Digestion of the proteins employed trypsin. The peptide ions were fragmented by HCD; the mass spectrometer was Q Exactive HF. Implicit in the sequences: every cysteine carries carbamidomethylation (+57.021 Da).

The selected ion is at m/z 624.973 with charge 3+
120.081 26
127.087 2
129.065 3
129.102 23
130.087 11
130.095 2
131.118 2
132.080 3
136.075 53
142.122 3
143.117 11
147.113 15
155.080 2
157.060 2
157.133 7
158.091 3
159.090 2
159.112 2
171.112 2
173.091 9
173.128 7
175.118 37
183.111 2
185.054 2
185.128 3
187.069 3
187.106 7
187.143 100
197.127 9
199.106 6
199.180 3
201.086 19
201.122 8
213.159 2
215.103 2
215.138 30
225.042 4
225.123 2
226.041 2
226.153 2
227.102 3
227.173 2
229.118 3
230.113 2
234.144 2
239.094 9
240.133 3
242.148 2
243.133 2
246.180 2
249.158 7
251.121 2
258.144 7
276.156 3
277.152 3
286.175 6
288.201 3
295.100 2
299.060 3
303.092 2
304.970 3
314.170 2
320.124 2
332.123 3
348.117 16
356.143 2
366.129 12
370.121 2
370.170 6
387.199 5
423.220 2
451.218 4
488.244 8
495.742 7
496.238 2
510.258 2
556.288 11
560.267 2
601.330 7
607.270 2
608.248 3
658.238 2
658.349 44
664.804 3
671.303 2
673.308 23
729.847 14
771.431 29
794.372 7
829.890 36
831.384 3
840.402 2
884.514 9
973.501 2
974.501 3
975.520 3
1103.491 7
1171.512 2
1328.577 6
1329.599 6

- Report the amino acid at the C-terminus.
  It is arginine (R).

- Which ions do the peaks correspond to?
  175.118: y1
556.288: y4
495.742: y7++
560.267: y8++
673.308: y10++
729.847: y11++
794.372: y12++
829.890: y13++
215.138: b2
286.175: b3
158.091: y1-NH3
1328.577: y10-NH3
197.127: b2-H2O
187.143: a2
157.133: internal LA-CO
173.091: internal AE-CO
185.128: internal LA
199.106: internal PE-CO
201.086: internal AE
225.123: internal EL-H2O
227.102: internal PE
243.133: internal EL
314.170: internal LAE
356.143: internal PEE
120.081: F immonium
136.075: Y immonium

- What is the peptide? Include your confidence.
  TLAELPEEYRDFYAR (confidence 99%)